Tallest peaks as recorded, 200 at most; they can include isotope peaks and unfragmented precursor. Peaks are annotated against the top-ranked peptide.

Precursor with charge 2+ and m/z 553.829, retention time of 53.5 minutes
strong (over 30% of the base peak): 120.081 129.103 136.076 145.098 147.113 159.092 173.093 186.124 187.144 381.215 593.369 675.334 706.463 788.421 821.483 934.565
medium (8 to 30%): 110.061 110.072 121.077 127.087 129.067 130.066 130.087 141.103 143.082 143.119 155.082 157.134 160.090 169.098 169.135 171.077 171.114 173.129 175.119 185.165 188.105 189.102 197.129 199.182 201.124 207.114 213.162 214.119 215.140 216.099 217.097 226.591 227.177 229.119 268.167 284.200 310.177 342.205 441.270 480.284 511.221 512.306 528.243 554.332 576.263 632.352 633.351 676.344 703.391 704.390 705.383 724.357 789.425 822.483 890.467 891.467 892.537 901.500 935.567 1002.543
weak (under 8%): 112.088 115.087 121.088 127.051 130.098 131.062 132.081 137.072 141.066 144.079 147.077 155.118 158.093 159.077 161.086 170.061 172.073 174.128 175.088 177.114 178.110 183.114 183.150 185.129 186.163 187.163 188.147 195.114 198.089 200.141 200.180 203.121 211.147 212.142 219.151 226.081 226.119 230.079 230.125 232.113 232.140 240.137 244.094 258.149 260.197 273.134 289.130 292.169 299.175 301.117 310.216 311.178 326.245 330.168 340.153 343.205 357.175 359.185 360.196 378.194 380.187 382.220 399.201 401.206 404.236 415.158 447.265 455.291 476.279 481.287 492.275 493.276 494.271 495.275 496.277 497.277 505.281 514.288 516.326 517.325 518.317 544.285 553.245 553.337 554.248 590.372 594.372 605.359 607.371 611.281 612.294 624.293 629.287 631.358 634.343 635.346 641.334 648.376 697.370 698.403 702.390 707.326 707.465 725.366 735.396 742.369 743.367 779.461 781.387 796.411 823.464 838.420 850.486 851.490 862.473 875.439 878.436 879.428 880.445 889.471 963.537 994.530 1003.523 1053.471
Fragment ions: y1 (147.113) | y2 (310.177) | y3 (381.215) | y4 (480.284) | y5 (593.369) | y6 (706.463) | y7 (821.483) | y8 (934.565) | y9 2+ (518.317) | b2 (173.093) | b4 (401.206) | b5 (514.288) | y1-H2O (129.103) | y1-NH3 (130.087) | y2-H2O (292.169) | b2-H2O (155.082) | b3-H2O (268.167) | b5-H2O (496.277) | b8-H2O (779.461) | a2 (145.098) | internal LVA (284.200) | internal LLV (326.245) | internal TLD (330.168) | internal LDL (342.205) | internal DLLV (441.270) | internal LVAY (447.265) | internal LDLL (455.291) | imm Y (136.076) | y2 M+1 (311.178) | internal LDL M+1 (343.205) | y3 M+1 (382.220) | y4 M+1 (481.287) | y5 M+1 (594.372) | y6 M+1 (707.465) | y7 M+1 (822.483) | y8 M+1 (935.567)
Best hit: ATLDLLVAYK
Probability: 0.99
PTMs: none
Calculated monoisotopic mass: 1105.6383 Da
Intensity explained: 34%
Backbone bonds with an ion: 9 of 9
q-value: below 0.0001
Stretches of unproven order: none

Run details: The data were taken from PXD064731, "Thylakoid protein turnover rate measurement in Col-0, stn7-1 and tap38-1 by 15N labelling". In terms of species, the sample is from Arabidopsis thaliana. Sample details: strain: Col-0; genotype: wild type; treatment: 15N metabolic labelling. Protease: trypsin. MS/MS on Orbitrap Exploris 240, fragmentation by HCD.